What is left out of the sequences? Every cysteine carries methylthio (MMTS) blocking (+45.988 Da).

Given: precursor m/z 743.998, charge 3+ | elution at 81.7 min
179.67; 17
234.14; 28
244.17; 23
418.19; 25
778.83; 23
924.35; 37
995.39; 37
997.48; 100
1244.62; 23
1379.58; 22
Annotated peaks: 234.14 is y2 | 778.83 is b15-H2O(2+) | 924.35 is b9 | 995.39 is b10 | 997.48 is y8
Best match: GGGHHSFEDAHTPMLQMYSK
Match confidence: low, 60%
Alternatives: -

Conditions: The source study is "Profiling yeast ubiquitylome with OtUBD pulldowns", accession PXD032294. The analysed material came from Saccharomyces cerevisiae. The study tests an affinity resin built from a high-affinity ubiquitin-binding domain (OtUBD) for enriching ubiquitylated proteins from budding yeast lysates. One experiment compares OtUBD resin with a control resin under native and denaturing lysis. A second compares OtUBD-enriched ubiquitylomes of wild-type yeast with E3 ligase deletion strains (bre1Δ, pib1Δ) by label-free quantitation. Sample details: material: whole cell lysate, affinity pulldown eluate; medium: YPD; time: mid-exponential phase. The sample was digested using trypsin. The experiment used Q Exactive as its mass spectrometer.